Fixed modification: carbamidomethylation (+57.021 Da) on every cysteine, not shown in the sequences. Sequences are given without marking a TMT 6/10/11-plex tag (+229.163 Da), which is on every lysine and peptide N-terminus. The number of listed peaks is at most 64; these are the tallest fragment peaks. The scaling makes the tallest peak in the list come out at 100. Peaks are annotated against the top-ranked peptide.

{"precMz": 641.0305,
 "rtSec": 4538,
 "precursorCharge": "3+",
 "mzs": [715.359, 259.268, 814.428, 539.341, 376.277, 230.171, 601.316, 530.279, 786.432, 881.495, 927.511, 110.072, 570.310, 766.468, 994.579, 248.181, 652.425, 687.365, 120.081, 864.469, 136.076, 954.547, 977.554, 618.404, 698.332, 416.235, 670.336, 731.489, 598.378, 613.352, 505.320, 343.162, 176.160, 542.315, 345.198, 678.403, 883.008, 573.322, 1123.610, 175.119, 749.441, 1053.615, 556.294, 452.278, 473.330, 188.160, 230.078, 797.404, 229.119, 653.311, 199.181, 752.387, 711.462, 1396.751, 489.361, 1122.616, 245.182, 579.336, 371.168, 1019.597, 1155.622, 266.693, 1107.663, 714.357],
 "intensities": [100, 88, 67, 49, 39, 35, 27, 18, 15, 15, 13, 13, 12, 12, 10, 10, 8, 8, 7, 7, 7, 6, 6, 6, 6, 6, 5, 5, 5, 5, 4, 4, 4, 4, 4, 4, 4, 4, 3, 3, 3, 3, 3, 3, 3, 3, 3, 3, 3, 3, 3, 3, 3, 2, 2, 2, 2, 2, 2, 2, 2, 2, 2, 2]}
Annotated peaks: 376.28 y1, 539.34 y2, 652.43 y3, 766.47 y4, 881.50 y5, 994.58 y6, 1107.66 y7, 345.20 b1, 416.24 b2, 530.28 b3, 601.32 b4, 715.36 b5, 814.43 b6, 927.51 b7, 1155.62 b9, 749.44 y4-NH3, 864.47 y5-NH3, 977.55 y6-NH3, 698.33 b5-NH3, 797.40 b6-NH3, 573.32 a4, 687.37 a5, 786.43 a6, 229.12 int LN[Deamidated], 230.08 int N[Deamidated]N, 343.16 int LN[Deamidated]N, 371.17 int ANAN, 136.08 immonium Y, 230.17 intact tag
Hits:
1) DANANVILN[Deamidated]NLYK, probability 99%
PTMs: deamidation on N9; Error: -1.3 ppm; Intensity explained: 67%; Bond coverage: 12 of 12; Protein: DNA gyrase subunit A (gyrA, P05653); Measured neutral mass: 1920.070 Da

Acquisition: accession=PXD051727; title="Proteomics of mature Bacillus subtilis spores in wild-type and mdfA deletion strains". The sample derives from Bacillus subtilis PY79. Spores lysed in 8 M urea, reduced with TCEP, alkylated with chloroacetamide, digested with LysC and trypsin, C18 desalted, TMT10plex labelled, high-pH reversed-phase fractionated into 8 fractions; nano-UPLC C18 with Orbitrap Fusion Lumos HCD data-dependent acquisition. Digested with trypsin.